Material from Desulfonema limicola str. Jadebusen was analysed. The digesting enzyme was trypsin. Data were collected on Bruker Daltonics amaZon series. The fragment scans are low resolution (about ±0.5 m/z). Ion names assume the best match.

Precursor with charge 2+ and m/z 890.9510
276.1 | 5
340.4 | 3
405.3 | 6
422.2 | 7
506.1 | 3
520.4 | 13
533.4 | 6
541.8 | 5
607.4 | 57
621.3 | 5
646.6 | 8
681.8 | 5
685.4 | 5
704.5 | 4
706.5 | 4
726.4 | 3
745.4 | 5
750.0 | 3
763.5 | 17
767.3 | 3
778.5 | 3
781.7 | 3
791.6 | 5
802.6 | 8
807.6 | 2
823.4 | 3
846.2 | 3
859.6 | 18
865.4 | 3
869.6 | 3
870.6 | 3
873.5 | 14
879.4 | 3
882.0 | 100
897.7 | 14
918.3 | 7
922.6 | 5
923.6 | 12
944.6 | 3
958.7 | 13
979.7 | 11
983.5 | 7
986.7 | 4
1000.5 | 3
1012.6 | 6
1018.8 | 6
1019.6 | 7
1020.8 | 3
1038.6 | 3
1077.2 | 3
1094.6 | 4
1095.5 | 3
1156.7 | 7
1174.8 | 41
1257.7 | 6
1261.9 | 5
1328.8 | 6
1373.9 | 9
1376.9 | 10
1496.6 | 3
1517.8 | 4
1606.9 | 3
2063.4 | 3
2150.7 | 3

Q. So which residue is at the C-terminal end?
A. The residue is arginine (R).

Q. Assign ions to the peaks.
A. {"405.3": "y3 +ETR", "520.4": "y4 +D", "607.4": "y5 +S", "706.5": "y6 +V", "763.5": "y7 +G", "979.7": "y9 +SE", "1094.6": "y10 +D", "1257.7": "y11 +Y", "1328.8": "y12 +A", "340.4": "b3 +III", "802.6": "b7", "1018.8": "b9 +SE", "1174.8": "b11 +GV", "1261.9": "b12 +S", "1376.9": "b13 +D", "1606.9": "b15 +ET", "745.4": "y7-H2O", "1156.7": "b11-H2O", "882.0": "precursor-H2O++", "1095.5": "y10 isotope"}

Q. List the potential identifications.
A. IIIIAYDSEGVSDETR
Conf.: confident
Close rivals: none in contention

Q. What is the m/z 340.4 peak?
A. The peak at m/z 340.4 is assigned to b3, which represents the first 3 residues (III), charge 1+.

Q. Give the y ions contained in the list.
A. y3, y4, y5, y6, y7, y9, y10, y11 and y12.

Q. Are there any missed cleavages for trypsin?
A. Count: 0.

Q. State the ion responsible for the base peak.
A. It is precursor-H2O++ at m/z 882.0: the whole peptide after loss of water.